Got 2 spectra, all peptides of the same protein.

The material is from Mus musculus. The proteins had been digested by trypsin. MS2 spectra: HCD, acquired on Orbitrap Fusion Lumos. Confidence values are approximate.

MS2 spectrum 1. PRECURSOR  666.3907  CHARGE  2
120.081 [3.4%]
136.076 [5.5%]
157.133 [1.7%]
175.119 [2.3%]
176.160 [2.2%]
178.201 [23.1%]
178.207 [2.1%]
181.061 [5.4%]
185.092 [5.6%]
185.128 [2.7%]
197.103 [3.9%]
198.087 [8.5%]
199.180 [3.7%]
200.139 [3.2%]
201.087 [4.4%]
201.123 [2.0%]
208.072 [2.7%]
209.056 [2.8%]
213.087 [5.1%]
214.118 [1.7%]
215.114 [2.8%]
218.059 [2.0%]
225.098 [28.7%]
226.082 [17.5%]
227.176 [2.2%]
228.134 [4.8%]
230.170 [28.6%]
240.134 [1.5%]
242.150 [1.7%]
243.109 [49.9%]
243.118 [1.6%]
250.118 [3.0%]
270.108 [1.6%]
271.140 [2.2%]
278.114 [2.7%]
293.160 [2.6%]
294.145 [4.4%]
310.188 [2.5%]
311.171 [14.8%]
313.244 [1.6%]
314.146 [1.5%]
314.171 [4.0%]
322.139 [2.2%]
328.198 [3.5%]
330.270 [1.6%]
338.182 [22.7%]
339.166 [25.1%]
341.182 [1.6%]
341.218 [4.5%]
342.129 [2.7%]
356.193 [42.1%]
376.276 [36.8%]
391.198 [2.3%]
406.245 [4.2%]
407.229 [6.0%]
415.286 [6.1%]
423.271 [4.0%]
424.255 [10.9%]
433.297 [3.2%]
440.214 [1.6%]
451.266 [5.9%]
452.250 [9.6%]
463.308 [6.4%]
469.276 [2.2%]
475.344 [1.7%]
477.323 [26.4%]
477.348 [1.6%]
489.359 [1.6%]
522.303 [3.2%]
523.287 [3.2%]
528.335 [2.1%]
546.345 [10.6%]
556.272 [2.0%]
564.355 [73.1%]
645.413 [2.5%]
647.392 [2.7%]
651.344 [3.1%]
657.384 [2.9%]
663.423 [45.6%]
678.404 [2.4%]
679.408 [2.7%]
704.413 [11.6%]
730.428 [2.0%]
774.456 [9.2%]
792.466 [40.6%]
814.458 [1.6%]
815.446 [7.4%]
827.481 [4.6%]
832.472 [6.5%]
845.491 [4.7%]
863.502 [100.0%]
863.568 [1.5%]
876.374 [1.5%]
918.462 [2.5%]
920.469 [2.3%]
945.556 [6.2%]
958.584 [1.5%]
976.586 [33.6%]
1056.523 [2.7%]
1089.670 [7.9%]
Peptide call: QNLIAEVSTK(tmt) (99%)
Explained peaks:
863.50 → y6
564.36 → y3
243.11 → b2
663.42 → y4
356.19 → b3
792.47 → y5
376.28 → y1
976.59 → y7
225.10 → b2-H2O
230.17 → tag ion
477.32 → y2
339.17 → b3-NH3
338.18 → b3-H2O
226.08 → b2-NH3
546.35 → y3-H2O
452.25 → b4-NH3
774.46 → y5-H2O
1089.67 → y8
451.27 → b4-H2O
228.13 → internal NL
845.49 → y6-H2O
341.22 → internal NLI
201.09 → internal AE
314.17 → internal IAE
199.18 → internal LI-CO
328.20 → a3
200.14 → internal NL-CO
522.30 → b5-H2O
523.29 → b5-NH3
651.34 → b6-H2O
657.38 → prec-H2O++
215.11 → a2
185.13 → internal IA
645.41 → y4-H2O
227.18 → internal LI
469.28 → b4
157.13 → internal IA-CO
958.58 → y7-H2O

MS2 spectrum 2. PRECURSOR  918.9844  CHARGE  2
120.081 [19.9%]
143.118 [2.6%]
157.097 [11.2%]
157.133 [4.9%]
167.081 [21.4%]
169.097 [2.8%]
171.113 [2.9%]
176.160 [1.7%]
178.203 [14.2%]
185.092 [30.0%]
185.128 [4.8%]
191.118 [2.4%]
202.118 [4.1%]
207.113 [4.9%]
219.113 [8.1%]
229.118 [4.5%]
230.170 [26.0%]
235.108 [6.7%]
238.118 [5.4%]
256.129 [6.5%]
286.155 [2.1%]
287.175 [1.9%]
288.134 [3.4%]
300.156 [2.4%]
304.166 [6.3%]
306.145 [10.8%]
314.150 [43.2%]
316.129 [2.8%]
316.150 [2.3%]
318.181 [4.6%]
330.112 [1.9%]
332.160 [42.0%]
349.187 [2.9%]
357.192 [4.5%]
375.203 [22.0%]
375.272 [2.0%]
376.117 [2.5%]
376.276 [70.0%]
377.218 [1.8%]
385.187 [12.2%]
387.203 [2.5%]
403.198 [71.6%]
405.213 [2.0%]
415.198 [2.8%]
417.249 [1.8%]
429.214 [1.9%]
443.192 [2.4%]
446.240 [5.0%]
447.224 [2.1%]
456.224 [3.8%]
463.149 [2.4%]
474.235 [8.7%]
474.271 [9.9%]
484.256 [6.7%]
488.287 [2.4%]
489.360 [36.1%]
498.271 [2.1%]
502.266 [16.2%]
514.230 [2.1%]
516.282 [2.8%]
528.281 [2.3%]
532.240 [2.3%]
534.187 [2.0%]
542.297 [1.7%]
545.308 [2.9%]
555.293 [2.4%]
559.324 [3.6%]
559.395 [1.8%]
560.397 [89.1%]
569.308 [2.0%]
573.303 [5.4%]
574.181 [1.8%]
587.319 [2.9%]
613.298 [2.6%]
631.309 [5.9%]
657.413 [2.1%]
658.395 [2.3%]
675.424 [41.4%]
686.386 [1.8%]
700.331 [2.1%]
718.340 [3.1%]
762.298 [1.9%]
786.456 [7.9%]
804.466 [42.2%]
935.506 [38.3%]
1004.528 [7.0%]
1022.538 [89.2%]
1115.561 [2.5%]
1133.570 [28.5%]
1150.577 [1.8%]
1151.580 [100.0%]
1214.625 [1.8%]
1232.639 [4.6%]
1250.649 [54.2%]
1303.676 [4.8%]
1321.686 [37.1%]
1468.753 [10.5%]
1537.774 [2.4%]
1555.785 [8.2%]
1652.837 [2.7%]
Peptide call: IAPSFAVESMEDALK(tmt) (99%)
Explained peaks:
1151.58 → y8
1022.54 → y7
560.40 → y3
403.20 → internal APSF
376.28 → y1
1250.65 → y9
314.15 → internal PSF-H2O
804.47 → y5
332.16 → internal PSF
675.42 → y4
935.51 → y6
1321.69 → y10
489.36 → y2
185.09 → internal PS
1133.57 → y8-H2O
230.17 → tag ion
167.08 → internal PS-H2O
120.08 → Imm-F
502.27 → internal PSFAV
157.10 → internal PS-CO
306.15 → internal SFA
1468.75 → y11
1555.79 → y12
219.11 → internal FA
786.46 → y5-H2O
1004.53 → y7-H2O
235.11 → internal SF
256.13 → internal APS
631.31 → internal PSFAVE
238.12 → internal APS-H2O
207.11 → internal SF-CO
157.13 → a2
1303.68 → y10-H2O
185.13 → b2
1232.64 → y9-H2O
318.18 → internal FAV
229.12 → internal VE
559.32 → a6
288.13 → internal SFA-H2O
587.32 → b6
171.11 → internal AV
516.28 → b5
169.10 → internal AP
1652.84 → y13
143.12 → internal AV-CO
376.12 → internal MED
1537.77 → y12-H2O
463.15 → internal SMED
300.16 → internal AVE
191.12 → internal FA-CO
488.29 → a5
658.40 → y4-NH3
316.15 → internal VES
657.41 → y4-H2O
447.22 → internal FAVE
498.27 → b5-H2O
405.21 → internal SFAV
569.31 → b6-H2O
686.39 → b7

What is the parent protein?
Carbamoyl-phosphate synthase [ammonia], mitochondrial (Cps1, Q8C196).

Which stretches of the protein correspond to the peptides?
QNLIAEVSTK (198-207), IAPSFAVESMEDALK (561-575).

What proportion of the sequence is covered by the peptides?
25 of 1500 residues; coverage 2%.